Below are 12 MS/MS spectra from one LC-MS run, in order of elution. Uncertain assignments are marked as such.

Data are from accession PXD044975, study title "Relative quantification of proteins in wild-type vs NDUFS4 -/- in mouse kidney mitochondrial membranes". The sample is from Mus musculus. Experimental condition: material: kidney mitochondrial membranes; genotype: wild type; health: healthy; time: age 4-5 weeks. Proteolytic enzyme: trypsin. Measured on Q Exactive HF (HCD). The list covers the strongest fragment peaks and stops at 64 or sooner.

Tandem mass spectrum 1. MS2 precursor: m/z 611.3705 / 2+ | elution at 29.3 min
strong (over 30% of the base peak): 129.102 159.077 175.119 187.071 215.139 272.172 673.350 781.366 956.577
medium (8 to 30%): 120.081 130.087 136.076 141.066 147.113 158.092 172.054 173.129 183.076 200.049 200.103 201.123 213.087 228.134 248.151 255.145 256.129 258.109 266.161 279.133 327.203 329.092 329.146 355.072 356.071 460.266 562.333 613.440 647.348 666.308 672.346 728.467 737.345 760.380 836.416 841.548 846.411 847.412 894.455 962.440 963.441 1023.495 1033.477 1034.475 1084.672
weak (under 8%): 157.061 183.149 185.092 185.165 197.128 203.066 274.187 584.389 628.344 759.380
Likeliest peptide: HKDIDILIVR
ID confidence: near certain
Alternatives: none in contention
Bonds covered: 7 of 9
Source protein: Isocitrate dehydrogenase [NAD] subunit gamma 1, mitochondrial (Idh3g, P70404)
Neutral mass: 1220.726 Da
Explained peaks:
y1 175.119
y8 956.577
y5 613.440
b2 266.161
y7 841.548
y9 1084.672
b2-H2O 248.151
y1-NH3 158.092
y6 728.467
y2 274.187

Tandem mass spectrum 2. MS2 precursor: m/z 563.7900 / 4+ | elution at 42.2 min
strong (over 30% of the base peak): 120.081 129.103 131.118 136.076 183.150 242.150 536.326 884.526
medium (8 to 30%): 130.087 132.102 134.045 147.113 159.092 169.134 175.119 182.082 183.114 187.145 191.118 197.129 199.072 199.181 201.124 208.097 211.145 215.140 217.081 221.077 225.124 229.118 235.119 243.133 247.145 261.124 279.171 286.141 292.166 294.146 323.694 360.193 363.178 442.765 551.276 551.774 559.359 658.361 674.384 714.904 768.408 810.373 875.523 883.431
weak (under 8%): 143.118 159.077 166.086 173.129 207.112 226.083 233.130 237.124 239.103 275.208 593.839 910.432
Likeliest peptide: FSEMDTLLEDPVTKEEIKK
ID confidence: very likely
Alternatives: none in contention
Bonds covered: 8 of 18
Source protein: V-type proton ATPase 116 kDa subunit a 4 (Atp6v0a4, Q920R6)
Neutral mass: 2251.131 Da
Explained peaks:
y1-H2O 129.103
Imm-F 120.081
y9^2 536.326
y1 147.113
y1-NH3 130.087
y12^2 714.904
y11^2 658.361
y7 875.523
y5^2 323.694
y10^2 593.839
y2 275.208
a2 207.112

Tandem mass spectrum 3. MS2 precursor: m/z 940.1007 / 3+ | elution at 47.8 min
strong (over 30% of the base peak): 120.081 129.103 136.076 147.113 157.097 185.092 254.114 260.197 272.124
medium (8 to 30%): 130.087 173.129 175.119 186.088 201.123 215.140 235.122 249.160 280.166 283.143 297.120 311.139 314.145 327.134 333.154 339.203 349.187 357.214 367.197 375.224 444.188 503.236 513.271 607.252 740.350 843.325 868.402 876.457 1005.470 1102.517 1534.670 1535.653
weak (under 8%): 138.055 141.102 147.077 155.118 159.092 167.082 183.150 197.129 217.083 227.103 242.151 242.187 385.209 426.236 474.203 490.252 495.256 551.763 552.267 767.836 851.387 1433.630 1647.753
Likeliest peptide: SPSIQGQFYYITDDTPHQSYDDLK
ID confidence: near certain
Alternatives: none in contention
Bonds covered: 15 of 23
Neutral mass: 2817.280 Da
Explained peaks:
Imm-Y 136.076
b3-H2O 254.114
y1-H2O 129.103
y2 260.197
b2 185.092
a2 157.097
b3 272.124
y1 147.113
Imm-F 120.081
internal SI-CO 173.129
y9 1102.517
y1-NH3 130.087
b4-H2O 367.197
internal FY-CO 283.143
y3-H2O 357.214
y6 740.350
internal QG 186.088
y13 1534.670
internal GQF 333.154
internal SI 201.123
b5 513.271
y7 868.402
internal IT 215.140
internal FY 311.139
internal QGQ 314.145
y8^2 503.236
internal YY 327.134
y3 375.224
y8 1005.470
b2-H2O 167.082
y9^2 M+1 552.267
internal IT-H2O 197.129
y9^2 551.763
y13^2 767.836
internal FYY 474.203
b4 385.209
y7-NH3 851.387
y12 1433.630
y14 1647.753
b5-H2O 495.256
internal PSIQ 426.236
internal IQ 242.151
internal TD 217.083
y2-H2O 242.187
y4 490.252

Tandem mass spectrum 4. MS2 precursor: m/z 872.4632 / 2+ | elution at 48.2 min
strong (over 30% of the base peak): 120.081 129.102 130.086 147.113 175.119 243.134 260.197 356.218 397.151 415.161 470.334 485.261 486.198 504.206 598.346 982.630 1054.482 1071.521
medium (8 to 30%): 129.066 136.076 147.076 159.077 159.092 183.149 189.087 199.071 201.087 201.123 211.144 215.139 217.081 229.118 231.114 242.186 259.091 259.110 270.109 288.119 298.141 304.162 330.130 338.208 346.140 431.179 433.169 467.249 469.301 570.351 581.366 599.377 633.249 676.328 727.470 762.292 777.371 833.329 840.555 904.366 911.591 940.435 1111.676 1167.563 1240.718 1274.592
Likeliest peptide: (-17.03)-QFSSAEEAALKEPIIK
ID confidence: near certain
Alternatives: none in contention
Bonds covered: 13 of 15
Source protein: Methylcrotonoyl-CoA carboxylase beta chain, mitochondrial (Mccc2, Q3ULD5)
Neutral mass: 1742.912 Da
Explained peaks:
y4 470.334
y1-H2O 129.102
b5-H2O 486.198
b4-H2O 415.161
y1 147.113
y2 260.197
Imm-F 120.081
y1-NH3 130.086
b5 504.206
y9 982.630
y8 911.591
y5-H2O 581.366
y6 727.470
internal PI 211.144
b3 346.140
b6 633.249
y7 840.555
internal AEE 330.130
b8 833.329
internal AE 201.087
internal SAE 288.119
b12 1274.592
b9 904.366
internal PI-CO 183.149
y10 1111.676
y5 599.377
b7 762.292
b4 433.169
y2-H2O 242.186
internal SAE-H2O 270.109
y11 1240.718
a2 231.114
internal EE 259.091
b2 259.110
internal SA 159.077

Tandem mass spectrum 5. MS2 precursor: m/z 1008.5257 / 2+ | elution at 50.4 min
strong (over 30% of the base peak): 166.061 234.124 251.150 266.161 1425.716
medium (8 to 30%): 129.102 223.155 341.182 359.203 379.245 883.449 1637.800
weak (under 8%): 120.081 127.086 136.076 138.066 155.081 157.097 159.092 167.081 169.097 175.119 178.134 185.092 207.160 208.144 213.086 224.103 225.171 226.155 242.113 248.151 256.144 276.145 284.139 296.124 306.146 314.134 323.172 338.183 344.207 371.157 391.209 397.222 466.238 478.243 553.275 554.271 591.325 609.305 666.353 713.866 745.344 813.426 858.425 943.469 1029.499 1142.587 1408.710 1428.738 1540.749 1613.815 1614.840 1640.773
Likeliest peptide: IHKPDPWLSEFLSQYR
ID confidence: near certain
Alternatives: none in contention
Bonds covered: 12 of 15
Source protein: Peroxisomal bifunctional enzyme (Ehhadh, Q9DBM2)
Neutral mass: 2015.037 Da
Explained peaks:
b2 251.150
y11 1425.716
internal HK 266.161
y13 1637.800
a2 223.155
internal KPD 341.182
b3 379.245
y14^2 883.449
y8 1029.499
y1 175.119
y6 813.426
b5 591.325
y9 1142.587
internal PW 284.139
y4 553.275
internal PD-CO 185.092
Imm-Y 136.076
internal KP 226.155
internal PWL 397.222
internal PD 213.086
internal HKPD 478.243
Imm-W 159.092
Imm-F 120.081
y12 1540.749
internal PW-CO 256.144
y3 466.238
y2 338.183
y5 666.353
internal PDPWL 609.305
y15-NH3^2 943.469

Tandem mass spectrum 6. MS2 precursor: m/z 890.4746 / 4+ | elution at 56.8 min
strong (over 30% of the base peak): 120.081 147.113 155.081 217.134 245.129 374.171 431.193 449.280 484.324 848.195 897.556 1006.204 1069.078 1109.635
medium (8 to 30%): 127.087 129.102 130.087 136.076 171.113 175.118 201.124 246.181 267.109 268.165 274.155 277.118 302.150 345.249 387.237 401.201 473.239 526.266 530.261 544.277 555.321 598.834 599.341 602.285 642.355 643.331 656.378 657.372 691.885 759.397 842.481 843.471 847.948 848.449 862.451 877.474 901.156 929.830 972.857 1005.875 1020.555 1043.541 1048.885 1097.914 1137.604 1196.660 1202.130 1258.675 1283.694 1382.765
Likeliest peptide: IGPFEVESALIEHPSIAESAVVSSPDPIRGEVVK
ID confidence: near certain
Alternatives: none in contention
Bonds covered: 19 of 33
Source protein: Acyl-coenzyme A synthetase ACSM3, mitochondrial (Acsm3, Q3UNX5)
Neutral mass: 3557.869 Da
Explained peaks:
internal PF-CO 217.134
y8^2 449.280
internal PFE 374.171
internal PF 245.129
y21^2 1069.078
y8 897.556
y1 147.113
internal GPFE 431.193
y10 1109.635
y32^4 M+1 848.195
internal GP 155.081
Imm-F 120.081
y29^3 M+1 1006.204
internal GP-CO 127.087
y12 1283.694
y1-NH3 130.087
internal GPF 302.150
y32^4 M+2 848.449
y1-H2O 129.102
y28^3 972.857
y10^2 555.321
y22^2 1137.604
y2 246.181
y30^3 1048.885
y13 1382.765
y23^2 1202.130
y29^3 1005.875
internal PFEV 473.239
y27^3 929.830
internal FE 277.118
y32^4 847.948
internal ESAL 401.201
b10 1043.541
b3 268.165
y11 1196.660
internal SI 201.124
y11^2 M+1 599.341
y12^2 642.355
y13^2 691.885
internal PFEVE 602.285
y24^2 1258.675
y11^2 598.834
b5-H2O 526.266
y3 345.249
internal EH 267.109
b5 544.277
b2 171.113
y20^2 1020.555
y31^3 1097.914

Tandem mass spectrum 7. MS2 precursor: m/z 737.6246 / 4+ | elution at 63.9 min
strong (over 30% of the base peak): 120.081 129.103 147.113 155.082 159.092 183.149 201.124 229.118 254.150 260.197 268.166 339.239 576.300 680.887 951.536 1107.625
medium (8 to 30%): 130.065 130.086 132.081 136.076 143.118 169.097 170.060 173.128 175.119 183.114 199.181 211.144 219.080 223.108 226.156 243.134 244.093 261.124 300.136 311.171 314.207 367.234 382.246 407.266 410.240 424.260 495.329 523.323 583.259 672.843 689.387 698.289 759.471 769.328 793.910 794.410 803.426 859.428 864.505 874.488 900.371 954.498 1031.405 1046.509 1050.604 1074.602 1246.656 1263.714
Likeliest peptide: MSVGDKDKGVDVIIEMLANENLSNDLK
ID confidence: very likely
Alternatives: none in contention
Bonds covered: 10 of 26
Source protein: Quinone oxidoreductase (Cryz, P47199)
Neutral mass: 2946.469 Da
Explained peaks:
y1 147.113
y2 260.197
y1-H2O 129.103
y5 576.300
y1-NH3 130.086
y7 803.426
b15^2 M+1 794.410
y9 1046.509
b15^2 793.910
b13^2 672.843
b16^2 859.428
b3-H2O 300.136
y6 689.387
b2 219.080

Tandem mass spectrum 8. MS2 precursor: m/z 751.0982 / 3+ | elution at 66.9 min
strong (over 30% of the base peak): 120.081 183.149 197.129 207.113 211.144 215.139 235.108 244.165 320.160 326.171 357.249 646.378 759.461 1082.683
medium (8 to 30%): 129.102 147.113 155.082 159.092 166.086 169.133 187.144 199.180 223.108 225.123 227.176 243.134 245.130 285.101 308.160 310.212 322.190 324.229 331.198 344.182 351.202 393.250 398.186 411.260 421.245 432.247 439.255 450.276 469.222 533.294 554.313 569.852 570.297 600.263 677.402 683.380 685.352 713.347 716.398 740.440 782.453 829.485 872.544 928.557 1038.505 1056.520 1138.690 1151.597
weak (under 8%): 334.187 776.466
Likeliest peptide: ELTLMALHM(+15.99)IPLILLTTSPK
ID confidence: very likely
Alternatives: none in contention
Bonds covered: 13 of 19
Neutral mass: 2250.273 Da
Explained peaks:
a2 215.139
y10 1082.683
y2 244.165
y7 759.461
b3-H2O 326.171
y6 646.378
b4-H2O 439.255
y8 872.544
y5 533.294
b2 243.134
y3 331.198
internal ALHM(+15.99) 469.222
y1-H2O 129.102
y1 147.113
internal IPL 324.229
b2-H2O 225.123
internal LHM(+15.99) 398.186
b3 344.182
b5-H2O 570.297
b9-H2O 1038.505
y4 432.247
y13^2 740.440
b10-H2O 1151.597
internal ALH 322.190
b9 1056.520

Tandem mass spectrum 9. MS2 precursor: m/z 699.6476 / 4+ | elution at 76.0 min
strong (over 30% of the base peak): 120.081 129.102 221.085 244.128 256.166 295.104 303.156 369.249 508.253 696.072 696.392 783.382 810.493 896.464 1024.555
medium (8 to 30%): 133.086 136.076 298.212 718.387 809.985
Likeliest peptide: AHVEAPIAGSMILAAILLKLGSYGMIR
ID confidence: very likely
Alternatives: none in contention
Bonds covered: 7 of 26
Neutral mass: 2794.561 Da
Explained peaks:
b5 508.253
y8 896.464
y7 783.382
internal ILAA 369.249
y9 1024.555
internal LAA 256.166
b6^2 303.156
y15^2 M+1 810.493
y15^2 809.985
internal ILA 298.212
Imm-Y 136.076
b7 718.387

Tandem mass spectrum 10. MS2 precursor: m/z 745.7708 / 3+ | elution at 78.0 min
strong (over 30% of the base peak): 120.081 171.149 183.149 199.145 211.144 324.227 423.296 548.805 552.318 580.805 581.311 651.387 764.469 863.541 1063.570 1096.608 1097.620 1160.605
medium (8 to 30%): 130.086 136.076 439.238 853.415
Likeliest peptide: VVLPMPILVLPPIVM(+15.99)SMLEK
ID confidence: toss-up
Alternatives: VVLPMPILVLPPIVMSM(+15.99)LEK (long shot)
Source protein: Sideroflexin-5 (Sfxn5, Q925N0)
Neutral mass: 2234.291 Da
Explained peaks (best match):
b2 199.145
a2 171.149
y10^2 M+1 581.311
y10^2 580.805
internal PIL 324.227
internal PILV 423.296
internal PMPILV 651.387
y10-CH4SO M+1 1097.620
y10-CH4SO^2 548.805
internal PMPIL 552.318
y10-CH4SO 1096.608
y10 1160.605
b8 863.541
y7 853.415
internal LPMP 439.238
y1-NH3 130.086

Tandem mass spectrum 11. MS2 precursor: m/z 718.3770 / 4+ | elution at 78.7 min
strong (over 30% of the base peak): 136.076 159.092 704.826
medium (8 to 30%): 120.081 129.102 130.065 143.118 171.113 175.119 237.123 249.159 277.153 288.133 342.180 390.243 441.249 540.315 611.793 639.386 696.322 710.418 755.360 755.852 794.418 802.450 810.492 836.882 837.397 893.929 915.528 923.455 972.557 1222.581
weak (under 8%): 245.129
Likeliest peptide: VAPPFVVVYLIYTWGNQEFEQSKR
ID confidence: very likely
Alternatives: none in contention
Bonds covered: 11 of 23
Source protein: Cytochrome b-c1 complex subunit 8 (Uqcrq, Q9CQ69)
Neutral mass: 2869.479 Da
Explained peaks:
Imm-Y 136.076
Imm-W 159.092
y11^2 704.826
internal PPFV 441.249
internal PPFVV 540.315
a2 143.118
internal PPFVVV 639.386
y6 794.418
b2 171.113
Imm-F 120.081
y1 175.119
y13^2 836.882
y10^2 611.793
internal YL-CO 249.159
y3 390.243
y10 1222.581
y12^2 755.360
y7 923.455
y11-NH3^2 696.322
internal PPF 342.180
b7 710.418
b9 972.557
internal TW 288.133
internal YL 277.153
internal PF 245.129

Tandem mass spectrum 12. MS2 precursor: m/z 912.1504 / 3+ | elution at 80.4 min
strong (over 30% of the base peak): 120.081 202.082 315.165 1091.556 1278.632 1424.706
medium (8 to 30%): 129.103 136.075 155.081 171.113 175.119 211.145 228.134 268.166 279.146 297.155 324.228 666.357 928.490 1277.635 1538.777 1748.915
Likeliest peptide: NSLLGAVAGFGPLIFWYYVFKTDR
ID confidence: very likely
Alternatives: none in contention
Bonds covered: 8 of 23
Source protein: NADH dehydrogenase [ubiquinone] 1 beta subcomplex subunit 4 (Ndufb4, Q9CQC7)
Neutral mass: 2733.429 Da
Explained peaks:
b3 315.165
y10 1424.706
b2 202.082
y9 M+1 1278.632
Imm-F 120.081
y8 1091.556
y1 175.119
b3-H2O 297.155
y9 1277.635
y7 928.490
internal PL 211.145
internal LG 171.113
internal GPL 268.166
y5 666.357
Imm-Y 136.075
internal GP 155.081
internal PLI 324.228
internal GAV 228.134